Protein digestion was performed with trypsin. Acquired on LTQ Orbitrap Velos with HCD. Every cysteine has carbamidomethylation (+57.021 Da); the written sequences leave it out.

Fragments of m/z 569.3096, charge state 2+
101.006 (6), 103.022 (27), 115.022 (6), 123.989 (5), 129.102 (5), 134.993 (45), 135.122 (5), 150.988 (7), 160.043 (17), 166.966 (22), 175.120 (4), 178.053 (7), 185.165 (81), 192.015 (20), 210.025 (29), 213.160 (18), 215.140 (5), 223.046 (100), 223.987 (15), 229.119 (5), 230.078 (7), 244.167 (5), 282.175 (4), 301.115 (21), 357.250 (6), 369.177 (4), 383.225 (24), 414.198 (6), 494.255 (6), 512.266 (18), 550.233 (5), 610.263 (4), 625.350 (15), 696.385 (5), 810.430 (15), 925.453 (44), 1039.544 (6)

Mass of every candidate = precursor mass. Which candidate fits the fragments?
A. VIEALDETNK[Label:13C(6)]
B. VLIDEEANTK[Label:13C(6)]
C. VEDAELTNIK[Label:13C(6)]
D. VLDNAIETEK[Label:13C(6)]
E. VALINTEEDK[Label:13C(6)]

Candidate D, VLDNAIETEK[Label:13C(6)]. Per candidate, the matched b and y ions number 2 for A, 2 for B, 1 for C, 8 for D and 0 for E.

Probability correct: 99%
Peak annotations:
282.175,y2
383.225,y3
512.266,y4
625.350,y5
696.385,y6
810.430,y7
925.453,y8
213.160,b2
135.122,y1-H2O
494.255,y4-H2O
185.165,a2
301.115,int. DNA
414.198,int. LDNA